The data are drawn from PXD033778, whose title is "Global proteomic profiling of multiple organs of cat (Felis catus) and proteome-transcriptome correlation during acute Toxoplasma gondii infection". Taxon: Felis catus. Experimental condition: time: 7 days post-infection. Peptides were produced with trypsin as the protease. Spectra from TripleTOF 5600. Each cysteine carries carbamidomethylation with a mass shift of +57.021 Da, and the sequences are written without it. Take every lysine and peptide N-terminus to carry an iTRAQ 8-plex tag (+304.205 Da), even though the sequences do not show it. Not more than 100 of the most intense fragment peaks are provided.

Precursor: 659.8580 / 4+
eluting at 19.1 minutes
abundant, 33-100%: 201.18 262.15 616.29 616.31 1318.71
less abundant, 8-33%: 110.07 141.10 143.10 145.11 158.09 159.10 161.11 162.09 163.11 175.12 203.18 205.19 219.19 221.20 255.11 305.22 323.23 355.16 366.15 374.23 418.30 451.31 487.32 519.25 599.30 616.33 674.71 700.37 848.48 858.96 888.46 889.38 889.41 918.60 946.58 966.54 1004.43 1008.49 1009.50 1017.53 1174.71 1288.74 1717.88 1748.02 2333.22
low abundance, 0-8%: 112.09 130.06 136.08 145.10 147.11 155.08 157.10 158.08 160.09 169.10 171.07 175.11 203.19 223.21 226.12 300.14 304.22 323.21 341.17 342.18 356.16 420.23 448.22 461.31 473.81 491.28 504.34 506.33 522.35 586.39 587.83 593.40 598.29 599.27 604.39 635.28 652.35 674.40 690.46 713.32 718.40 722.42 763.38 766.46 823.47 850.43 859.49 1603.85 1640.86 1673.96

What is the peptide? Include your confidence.
LSVEDRPVKDTGDPAGESR - near certain

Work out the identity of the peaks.
262.15 y2 +SR
448.22 y4 +GE
519.25 y5 +A
616.31 y6 +P
889.41 y9 +TGD
1004.43 y10 +D
418.30 b1 +L
604.39 b3 +SV
848.48 b5 +ED
1748.02 b10
158.09 y1-NH3
598.29 y6-H2O
599.27 y6-NH3
300.14 y6-NH3++
713.32 y7-H2O
1008.49 y16-NH3++
487.32 b2-H2O
586.39 b3-H2O
1318.71 precursor++
226.12 internal PAG
355.16 internal PAGE
112.09 imm R-NH3